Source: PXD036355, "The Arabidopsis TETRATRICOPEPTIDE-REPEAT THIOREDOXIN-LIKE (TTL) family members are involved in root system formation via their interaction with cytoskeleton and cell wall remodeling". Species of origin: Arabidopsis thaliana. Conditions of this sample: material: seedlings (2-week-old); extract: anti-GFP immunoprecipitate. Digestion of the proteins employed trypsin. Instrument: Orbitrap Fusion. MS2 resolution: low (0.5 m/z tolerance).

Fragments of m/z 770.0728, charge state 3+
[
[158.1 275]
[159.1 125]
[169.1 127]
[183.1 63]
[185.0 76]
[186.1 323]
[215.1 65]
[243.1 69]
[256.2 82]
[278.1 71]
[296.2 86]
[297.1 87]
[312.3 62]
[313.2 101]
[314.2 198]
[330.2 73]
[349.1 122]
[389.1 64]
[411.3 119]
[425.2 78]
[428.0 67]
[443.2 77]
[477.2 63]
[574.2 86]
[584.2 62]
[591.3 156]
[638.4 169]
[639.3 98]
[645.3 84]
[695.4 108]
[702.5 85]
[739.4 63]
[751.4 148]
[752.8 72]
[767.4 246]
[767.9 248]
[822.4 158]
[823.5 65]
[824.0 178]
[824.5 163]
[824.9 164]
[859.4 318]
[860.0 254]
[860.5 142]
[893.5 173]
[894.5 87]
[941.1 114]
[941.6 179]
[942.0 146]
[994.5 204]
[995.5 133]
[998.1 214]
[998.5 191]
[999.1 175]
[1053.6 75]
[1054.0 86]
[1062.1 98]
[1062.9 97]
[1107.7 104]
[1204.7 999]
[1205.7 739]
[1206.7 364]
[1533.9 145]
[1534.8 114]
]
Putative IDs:
  NAQNYAIGSK[Carbamidomethyl]PLTAALNVYSR - fairly confident, 90%
PTMs: carbamidomethylation on K10
Elemental formula: C101H162N30O32
Calculated mass: 2307.1971 Da
Precursor mass error: -0.2 ppm
Backbone bonds with an ion: 16 of 20
Observed mass: 2307.197 Da
What each peak is: a(2) or y(1)-NH3 at 158.1; b(2)-NH3 at 169.1; b(2) at 186.1; b(3)-H2O at 296.2; b(3)-NH3 at 297.1; b(3) at 314.2; b(4)-NH3 at 411.3; y(3) at 425.2; b(5)-NH3 at 574.2; b(5) at 591.3; y(5) at 638.4; b(6)-NH3 at 645.3; y(12)++ at 695.4; y(13)++ at 739.4; y(6) at 751.4; y(14)++ at 767.9; y(7) at 822.4; y(7) 13C at 823.5; y(15)++ at 824.0; y(16)++ at 859.4; y(8) at 893.5; y(8) 13C at 894.5; y(17)++ at 941.1; y(9) at 994.5; y(9) 13C at 995.5; y(18)++ at 998.1; y(19)++ at 1062.1; y(10) at 1107.7; y(11) at 1204.7; y(11) 13C at 1205.7; y(14) at 1533.9; y(14) 13C at 1534.8